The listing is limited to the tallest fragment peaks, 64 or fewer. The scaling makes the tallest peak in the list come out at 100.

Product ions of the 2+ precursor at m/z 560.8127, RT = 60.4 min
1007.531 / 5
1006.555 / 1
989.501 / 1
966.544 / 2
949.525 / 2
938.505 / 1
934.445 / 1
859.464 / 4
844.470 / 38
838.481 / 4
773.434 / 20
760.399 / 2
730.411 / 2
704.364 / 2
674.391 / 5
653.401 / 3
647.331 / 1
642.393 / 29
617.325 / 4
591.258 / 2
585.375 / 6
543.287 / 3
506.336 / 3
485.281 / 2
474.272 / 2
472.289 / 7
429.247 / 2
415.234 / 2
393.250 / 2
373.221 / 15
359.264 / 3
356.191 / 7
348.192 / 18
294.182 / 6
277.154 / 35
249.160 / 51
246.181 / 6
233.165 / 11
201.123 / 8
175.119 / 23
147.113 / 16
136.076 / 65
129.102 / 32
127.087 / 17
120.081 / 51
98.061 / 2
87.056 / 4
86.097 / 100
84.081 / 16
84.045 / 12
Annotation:
  175.119 y1
  373.221 y3
  472.289 y4
  585.375 y5
  642.393 y6
  773.434 y7
  844.470 y8
  1007.531 y9
  277.154 b2
  348.192 b3
  356.191 y3-NH3
  249.160 a2
  86.097 L/I immonium
  136.076 Y immonium
Candidate: LYAMGLVPTR
Assignment confidence: firm
Modified residues: none; Theoretical neutral mass: 1119.6111 Da; Precursor error: -0.2 ppm; Bonds covered: 8 of 9; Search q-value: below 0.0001; Protein match: U3 small nucleolar ribonucleoprotein protein IMP3 (Imp3, Q921Y2); Organism: Mus musculus; Order not shown by the fragments: P8-T9

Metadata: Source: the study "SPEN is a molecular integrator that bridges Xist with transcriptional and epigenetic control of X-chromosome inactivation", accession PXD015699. The sample was obtained from Mus musculus. Conditions of this sample: material: nuclear extract; extract: GFP-trap immunoprecipitate. Digest: trypsin. Mass spectrometer Q Exactive HF-X, fragmentation HCD.